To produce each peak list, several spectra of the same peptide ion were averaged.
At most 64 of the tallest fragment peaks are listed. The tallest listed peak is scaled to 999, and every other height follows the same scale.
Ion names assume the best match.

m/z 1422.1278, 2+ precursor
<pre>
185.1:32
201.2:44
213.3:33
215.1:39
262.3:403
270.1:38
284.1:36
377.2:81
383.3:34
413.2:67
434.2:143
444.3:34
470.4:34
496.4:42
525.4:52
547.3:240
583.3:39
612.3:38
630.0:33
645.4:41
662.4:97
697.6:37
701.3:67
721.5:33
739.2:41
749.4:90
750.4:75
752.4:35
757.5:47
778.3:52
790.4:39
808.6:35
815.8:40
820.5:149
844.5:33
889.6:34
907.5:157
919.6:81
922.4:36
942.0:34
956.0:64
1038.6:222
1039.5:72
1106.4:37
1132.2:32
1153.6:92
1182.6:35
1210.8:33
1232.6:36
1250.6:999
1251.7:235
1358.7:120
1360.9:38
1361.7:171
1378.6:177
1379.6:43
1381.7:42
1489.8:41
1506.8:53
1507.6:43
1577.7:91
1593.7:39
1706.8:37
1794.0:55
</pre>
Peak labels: y12 (1250.6) | y2 (262.3) | y5 (547.3) | y12 13C (1251.7) | y10 (1038.6) | y13 (1378.6) | y13-17 (1361.7) | y9 (907.5) | y8 (820.5) | y4 (434.2) | y6 (662.4) | y11 (1153.6) | y15 (1577.7) | y7 (749.4) | y3 (377.2) | y10 13C (1039.5) | b4 (413.2) | y17 (1794.0) | y14 (1506.8) | b8-18 (757.5) | y13 13C (1379.6) | y14 13C (1507.6) | b5-18 (496.4) | y6-17 (645.4) | y14-17 (1489.8) | b6-18 (583.3) | b16 (1593.7) | y16 (1706.8) | y12-18 (1232.6) | b2 (213.3) | b9-18 (844.5)
Candidates, best first:
- IVAETSSSSSTSEAQQPDMSASDIGDSR (99%)
Formula: C111H183N33O52S | Matched intensity: 74% | Bonds covered: 18 of 27 | Order not fixed by the main ion series: I1-V2, A3-E4, T5-T11, S27-R28

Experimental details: Source organism: Zea mays. Fragmentation was done with HCD. Expect fragment mass errors of up to 0.5 m/z.